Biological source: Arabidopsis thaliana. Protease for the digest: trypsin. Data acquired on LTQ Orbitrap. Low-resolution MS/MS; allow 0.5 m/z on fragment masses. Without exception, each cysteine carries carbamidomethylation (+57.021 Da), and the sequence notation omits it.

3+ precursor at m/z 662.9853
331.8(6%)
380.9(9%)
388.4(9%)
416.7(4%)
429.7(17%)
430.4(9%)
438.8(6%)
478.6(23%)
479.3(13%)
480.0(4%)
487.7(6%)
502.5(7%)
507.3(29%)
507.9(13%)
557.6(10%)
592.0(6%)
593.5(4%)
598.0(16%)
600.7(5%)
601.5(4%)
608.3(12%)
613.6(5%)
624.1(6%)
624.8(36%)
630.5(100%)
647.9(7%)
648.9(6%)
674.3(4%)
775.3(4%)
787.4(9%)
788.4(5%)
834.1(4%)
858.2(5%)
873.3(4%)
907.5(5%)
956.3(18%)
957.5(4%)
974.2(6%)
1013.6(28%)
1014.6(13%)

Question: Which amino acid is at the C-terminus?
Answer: Arginine [R].

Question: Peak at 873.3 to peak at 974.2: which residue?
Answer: The gap amounts to 100.9; the matching residue is threonine (T) at residue mass 101.0.

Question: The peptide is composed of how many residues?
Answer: 16 amino acid residues.

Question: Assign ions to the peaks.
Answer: 674.3 [y6], 787.4 [y7 +I], 1013.6 [y9 +PE], 507.3 [y9²⁺], 557.6 [y10²⁺ +T], 480.0 [b3 +RRS[Phospho]], 593.5 [b4 +I], 380.9 [b5²⁺ +S[Phospho]], 873.3 [b6 +I], 974.2 [b7 +T], 600.7 [b9²⁺ +PE], 331.8 [b5-H3PO4²⁺], 775.3 [b6-H3PO4], 388.4 [b6-H3PO4²⁺], 956.3 [b7-H2O], 608.3 [b10-H3PO4²⁺], 858.2 [b15-H3PO4²⁺], 630.5 [precursor-H3PO4³⁺], 788.4 [y7 iso1], 1014.6 [y9 iso1]

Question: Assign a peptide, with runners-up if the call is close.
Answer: RRS[Phospho]IS[Phospho]ITPEIGDDIVR
Match probability: 0.95
Alternatives: -

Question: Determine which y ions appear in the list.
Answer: y6, y7, y9 and y10.

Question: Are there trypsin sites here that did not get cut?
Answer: The sequence shows 2: after R1 and R2.